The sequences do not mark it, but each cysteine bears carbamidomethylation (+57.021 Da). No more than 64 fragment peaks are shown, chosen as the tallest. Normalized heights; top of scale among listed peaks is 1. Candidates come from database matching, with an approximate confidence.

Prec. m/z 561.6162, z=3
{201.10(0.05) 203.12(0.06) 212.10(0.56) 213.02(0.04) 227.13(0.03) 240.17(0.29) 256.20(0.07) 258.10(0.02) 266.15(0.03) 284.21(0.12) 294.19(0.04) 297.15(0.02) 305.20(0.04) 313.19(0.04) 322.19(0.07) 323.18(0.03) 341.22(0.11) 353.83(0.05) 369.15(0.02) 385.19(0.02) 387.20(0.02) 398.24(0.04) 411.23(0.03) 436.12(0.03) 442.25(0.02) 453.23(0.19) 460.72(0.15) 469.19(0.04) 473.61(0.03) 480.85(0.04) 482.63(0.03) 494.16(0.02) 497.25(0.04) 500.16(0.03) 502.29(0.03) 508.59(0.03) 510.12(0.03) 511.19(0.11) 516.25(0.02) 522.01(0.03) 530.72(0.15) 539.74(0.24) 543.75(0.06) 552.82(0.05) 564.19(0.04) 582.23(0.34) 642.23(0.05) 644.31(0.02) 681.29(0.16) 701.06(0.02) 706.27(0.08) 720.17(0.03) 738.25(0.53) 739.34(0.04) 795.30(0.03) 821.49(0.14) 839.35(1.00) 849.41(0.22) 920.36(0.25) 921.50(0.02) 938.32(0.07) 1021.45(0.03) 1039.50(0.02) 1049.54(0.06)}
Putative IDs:
#1 SIVTDQGYIPVTDM(ox)K	probable, 90%
Modifications: oxidation on M14; Formula: C73H119N17O26S; Precursor error: +2.1 ppm; Bond coverage: 6 of 14; Source protein: Phosphate-binding protein PstS (pstS, P46338); Protein positions: 276-290; Organism: Bacillus subtilis; Measured neutral mass: 1681.827 Da; Residues the ladder does not order: S1-I2, V3-D5, G7-I9, P10-V11, T12-D13, M14-K15
Interpreted peaks:
{201.10(0.05)(b2) 203.12(0.06)(?) 212.10(0.56)(?) 213.02(0.04)(?) 227.13(0.03)(?) 240.17(0.29)(?) 256.20(0.07)(?) 258.10(0.02)(?) 266.15(0.03)(?) 284.21(0.12)(?) 294.19(0.04)(y2) 297.15(0.02)(?) 305.20(0.04)(?) 313.19(0.04)(?) 322.19(0.07)(?) 323.18(0.03)(?) 341.22(0.11)(?) 353.83(0.05)(?) 369.15(0.02)(?) 385.19(0.02)(?) 387.20(0.02)(?) 398.24(0.04)(?) 411.23(0.03)(?) 436.12(0.03)(?) 442.25(0.02)(?) 453.23(0.19)(?) 460.72(0.15)(?) 469.19(0.04)(?) 473.61(0.03)(?) 480.85(0.04)(?) 482.63(0.03)(?) 494.16(0.02)(?) 497.25(0.04)(?) 500.16(0.03)(?) 502.29(0.03)(?) 508.59(0.03)(?) 510.12(0.03)(y4) 511.19(0.11)(y9-H2O++) 516.25(0.02)(b5) 522.01(0.03)(?) 530.72(0.15)(?) 539.74(0.24)(?) 543.75(0.06)(?) 552.82(0.05)(?) 564.19(0.04)(?) 582.23(0.34)(?) 642.23(0.05)(?) 644.31(0.02)(b6) 681.29(0.16)(?) 701.06(0.02)(?) 706.27(0.08)(y6) 720.17(0.03)(?) 738.25(0.53)(?) 739.34(0.04)(?) 795.30(0.03)(?) 821.49(0.14)(?) 839.35(1.00)(?) 849.41(0.22)(?) 920.36(0.25)(?) 921.50(0.02)(?) 938.32(0.07)(?) 1021.45(0.03)(?) 1039.50(0.02)(y9) 1049.54(0.06)(?)}

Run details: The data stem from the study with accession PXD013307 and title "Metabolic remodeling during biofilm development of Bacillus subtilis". Sample species: Bacillus subtilis subsp. subtilis NCIB 3610 = ATCC 6051 = DSM 10. Sample details: strain: NCIB 3610; material: pellicle biofilm cells; time: 32 h. enzyme=trypsin. Fragmentation technique: HCD. Fragment m/z values are accurate only to about 0.5.